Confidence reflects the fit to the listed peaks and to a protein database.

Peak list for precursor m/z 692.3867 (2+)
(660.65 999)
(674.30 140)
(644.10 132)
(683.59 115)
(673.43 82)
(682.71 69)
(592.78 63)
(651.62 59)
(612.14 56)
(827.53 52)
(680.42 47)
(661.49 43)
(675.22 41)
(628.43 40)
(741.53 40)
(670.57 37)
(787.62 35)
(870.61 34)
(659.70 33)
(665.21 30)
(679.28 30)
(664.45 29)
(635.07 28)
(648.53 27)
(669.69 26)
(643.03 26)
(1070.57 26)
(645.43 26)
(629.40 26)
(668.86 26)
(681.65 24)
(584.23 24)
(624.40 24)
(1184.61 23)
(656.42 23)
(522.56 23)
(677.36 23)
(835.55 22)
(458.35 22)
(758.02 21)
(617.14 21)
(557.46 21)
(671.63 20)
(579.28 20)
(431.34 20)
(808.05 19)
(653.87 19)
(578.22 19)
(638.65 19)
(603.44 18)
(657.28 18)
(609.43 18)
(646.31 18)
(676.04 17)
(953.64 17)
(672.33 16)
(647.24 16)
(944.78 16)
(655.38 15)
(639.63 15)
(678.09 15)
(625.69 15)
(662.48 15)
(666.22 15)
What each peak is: y4 = 458.35, y5 = 557.46, y6 = 628.43, y12 2+ = 644.10, precursor-H2O 2+ = 683.59, y7 = 741.53, b8 = 827.53, y8 = 870.61
Suggested sequence: PPATM[+15.9949]ELAVAVLR
Posterior probability: 0.70
Lower-ranked matches: none
Observed mass: 1382.759 Da

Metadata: The sample was taken from Homo sapiens. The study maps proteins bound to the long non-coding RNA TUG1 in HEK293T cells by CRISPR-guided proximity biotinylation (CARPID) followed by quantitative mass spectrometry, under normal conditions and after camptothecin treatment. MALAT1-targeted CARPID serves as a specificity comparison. The sample: strain: HEK293T; material: cells; treatment: bait: MALAT1-targeting guide RNA; method: CARPID proximity labelling, LC-MS/MS. Proteins were subjected to digestion with trypsin. Fragment m/z values are accurate only to about 0.5.